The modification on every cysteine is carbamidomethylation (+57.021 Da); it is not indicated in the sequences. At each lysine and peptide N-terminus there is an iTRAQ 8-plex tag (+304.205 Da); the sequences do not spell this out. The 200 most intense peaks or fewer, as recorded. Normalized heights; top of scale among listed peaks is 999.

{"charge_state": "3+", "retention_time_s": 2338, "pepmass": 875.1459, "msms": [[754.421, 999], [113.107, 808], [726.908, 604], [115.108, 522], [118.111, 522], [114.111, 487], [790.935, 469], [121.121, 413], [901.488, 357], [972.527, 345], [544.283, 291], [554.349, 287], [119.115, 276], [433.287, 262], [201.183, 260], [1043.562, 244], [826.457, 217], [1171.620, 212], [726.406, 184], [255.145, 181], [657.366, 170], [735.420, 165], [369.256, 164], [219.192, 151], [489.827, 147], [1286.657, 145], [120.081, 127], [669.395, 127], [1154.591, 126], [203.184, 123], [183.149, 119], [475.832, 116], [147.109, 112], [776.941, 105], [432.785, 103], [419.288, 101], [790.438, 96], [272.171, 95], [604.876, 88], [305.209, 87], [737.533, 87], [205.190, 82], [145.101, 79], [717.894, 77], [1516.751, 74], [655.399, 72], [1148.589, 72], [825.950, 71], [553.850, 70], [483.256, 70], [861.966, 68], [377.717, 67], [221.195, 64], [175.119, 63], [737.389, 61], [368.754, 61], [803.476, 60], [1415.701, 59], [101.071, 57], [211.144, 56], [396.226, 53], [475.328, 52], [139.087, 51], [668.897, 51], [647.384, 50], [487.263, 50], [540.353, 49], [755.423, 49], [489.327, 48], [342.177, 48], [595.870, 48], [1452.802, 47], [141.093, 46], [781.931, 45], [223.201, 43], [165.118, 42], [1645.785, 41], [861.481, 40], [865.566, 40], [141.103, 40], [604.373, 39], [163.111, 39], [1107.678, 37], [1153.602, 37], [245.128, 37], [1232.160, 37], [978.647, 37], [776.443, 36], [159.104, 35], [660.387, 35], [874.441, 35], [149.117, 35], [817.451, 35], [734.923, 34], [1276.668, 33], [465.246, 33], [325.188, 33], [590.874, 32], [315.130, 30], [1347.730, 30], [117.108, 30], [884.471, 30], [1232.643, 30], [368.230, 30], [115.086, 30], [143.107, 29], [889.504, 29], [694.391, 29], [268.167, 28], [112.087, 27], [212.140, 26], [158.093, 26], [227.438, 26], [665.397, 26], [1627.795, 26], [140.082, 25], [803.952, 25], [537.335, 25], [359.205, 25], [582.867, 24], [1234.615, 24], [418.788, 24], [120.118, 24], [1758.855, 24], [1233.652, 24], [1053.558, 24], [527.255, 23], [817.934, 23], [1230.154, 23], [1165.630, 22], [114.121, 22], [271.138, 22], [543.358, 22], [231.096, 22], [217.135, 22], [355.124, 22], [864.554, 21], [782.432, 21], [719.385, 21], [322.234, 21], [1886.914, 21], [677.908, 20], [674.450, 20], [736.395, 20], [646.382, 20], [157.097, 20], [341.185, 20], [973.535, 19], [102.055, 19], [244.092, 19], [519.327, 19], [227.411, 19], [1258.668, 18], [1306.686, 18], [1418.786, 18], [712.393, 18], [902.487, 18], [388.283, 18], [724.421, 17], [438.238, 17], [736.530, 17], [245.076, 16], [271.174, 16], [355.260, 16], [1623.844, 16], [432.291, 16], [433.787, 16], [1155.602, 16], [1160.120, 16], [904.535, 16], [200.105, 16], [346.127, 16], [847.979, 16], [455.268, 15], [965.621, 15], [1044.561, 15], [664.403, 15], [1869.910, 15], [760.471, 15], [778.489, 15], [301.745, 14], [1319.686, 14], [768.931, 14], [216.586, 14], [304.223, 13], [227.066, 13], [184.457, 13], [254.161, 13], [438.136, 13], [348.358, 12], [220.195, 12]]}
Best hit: KQLETEDQAAFPLGGASPR
Confidence in the match: 0.99
PTMs: only the fixed ones | Molecular formula: C101[13C]14H187N31[15N]2O36 | Theoretical neutral mass: 2622.4227 Da | Error: -2.6 ppm | Matched intensity: 70% | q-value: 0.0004
What each peak is: 175.119 = y1, 272.171 = y2, 359.205 = y3, 487.263 = y5, 544.283 = y6, 657.366 = y7, 754.421 = y8, 377.717 = y8²⁺, 901.488 = y9, 972.527 = y10, 1043.562 = y11, 1171.620 = y12, 1286.657 = y13, 1415.701 = y14, 1516.751 = y15, 1645.785 = y16, 1758.855 = y17, 1886.914 = y18, 369.256 = b1²⁺, 865.566 = b2, 433.287 = b2²⁺, 978.647 = b3, 489.827 = b3²⁺, 1107.678 = b4, 554.349 = b4²⁺, 604.876 = b5²⁺, 669.395 = b6²⁺, 1452.802 = b7, 726.908 = b7²⁺, 790.935 = b8²⁺, 826.457 = b9²⁺, 861.966 = b10²⁺, 158.093 = y1-NH3, 254.161 = y2-H2O, 255.145 = y2-NH3, 342.177 = y3-NH3, 527.255 = y6-NH3, 736.395 = y8-H2O, 737.389 = y8-NH3, 884.471 = y9-NH3, 1153.602 = y12-H2O, 1154.591 = y12-NH3, 1627.795 = y16-H2O, 1869.910 = y18-NH3, 595.870 = b5-H2O²⁺, 660.387 = b6-H2O²⁺, 717.894 = b7-H2O²⁺, 781.931 = b8-H2O²⁺, 817.451 = b9-H2O²⁺, 817.934 = b9-NH3²⁺, 183.149 = PL-CO internal, 211.144 = PL internal, 217.135 = FP-CO internal, 227.066 = ED-H2O internal, 231.096 = ET internal, 244.092 = DQ internal, 245.076 = ED internal, 245.128 = FP internal, 268.167 = PLG internal, 271.138 = QAA internal, 315.130 = DQA internal, 325.188 = PLGG internal, 396.226 = PLGGA internal, 483.256 = PLGGAS internal, 101.071 = Imm-Q, 102.055 = Imm-E, 112.087 = Imm-R-NH3, 113.107 = reporter ion, 114.111 = reporter ion, 114.121 = reporter ion, 115.108 = reporter ion, 117.108 = reporter ion, 118.111 = reporter ion, 119.115 = reporter ion, 120.118 = reporter ion, 121.121 = reporter ion, 433.787 = b2²⁺ M+1, 755.423 = y8 M+1, 782.432 = b8-H2O²⁺ M+1, 902.487 = y9 M+1, 973.535 = y10 M+1, 1044.561 = y11 M+1, 1155.602 = y12-NH3 M+1

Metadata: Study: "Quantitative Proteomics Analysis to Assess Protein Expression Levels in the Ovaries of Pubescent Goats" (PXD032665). The sample was obtained from Capra hircus. Recorded for this sample: strain: Anhui white goat; material: ovary; itraq mix: prepubertal and pubertal ovaries. Protein digestion was performed with trypsin. For these measurements the instrument was Q Exactive HF.